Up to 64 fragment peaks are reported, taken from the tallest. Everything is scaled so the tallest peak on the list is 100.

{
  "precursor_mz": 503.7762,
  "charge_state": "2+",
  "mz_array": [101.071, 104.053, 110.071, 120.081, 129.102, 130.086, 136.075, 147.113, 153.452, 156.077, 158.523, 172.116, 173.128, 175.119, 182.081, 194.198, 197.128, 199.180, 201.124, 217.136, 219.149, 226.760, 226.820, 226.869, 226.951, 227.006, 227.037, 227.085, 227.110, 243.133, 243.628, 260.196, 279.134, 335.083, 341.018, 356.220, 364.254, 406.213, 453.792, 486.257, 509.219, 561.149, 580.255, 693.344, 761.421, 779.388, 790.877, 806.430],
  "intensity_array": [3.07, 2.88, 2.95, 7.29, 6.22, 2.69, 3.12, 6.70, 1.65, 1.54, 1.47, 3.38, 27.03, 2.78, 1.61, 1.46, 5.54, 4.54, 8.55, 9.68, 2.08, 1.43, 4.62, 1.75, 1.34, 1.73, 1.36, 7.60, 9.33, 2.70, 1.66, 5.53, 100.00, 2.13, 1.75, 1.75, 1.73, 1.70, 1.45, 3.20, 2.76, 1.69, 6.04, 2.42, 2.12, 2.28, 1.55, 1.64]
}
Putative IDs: {"TVLIAC(mmts)NVK": 0.99}
Mass error: +2.7 ppm
Backbone bonds with an ion: 5 of 8
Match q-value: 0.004
Protein match: DNA replication licensing factor MCM3 (MCM3, P25205)
Organism: Homo sapiens
Measured neutral mass: 1005.538 Da
Order not shown by the fragments: T1-V2, C6-V8
Ion assignments: 129.10 y1-18; 130.09 y1-17; 147.11 y1; 173.13 a2; 201.12 b2; 335.08 internal AC(mmts)N; 509.22 y4; 580.26 y5; 693.34 y6; 806.43 y7

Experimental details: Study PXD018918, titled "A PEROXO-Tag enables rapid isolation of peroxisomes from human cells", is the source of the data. Organism: Homo sapiens. The study introduces a peroxisome-targeted 3XHA epitope tag (PEROXO-Tag) and an anti-HA immunoprecipitation workflow for rapid isolation of peroxisomes from HEK293T cells, characterised by proteomics. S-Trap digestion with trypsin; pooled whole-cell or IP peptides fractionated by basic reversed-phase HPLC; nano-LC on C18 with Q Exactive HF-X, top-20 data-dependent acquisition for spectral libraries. Experimental condition: strain: HEK293T; material: whole-cell lysate; extract: none (whole-cell digest); pool: Control-PEROXO and HA-PEROXO cells combined, high pH fractionated. Proteins were cut into peptides with trypsin. Which instrument? Q Exactive HF-X.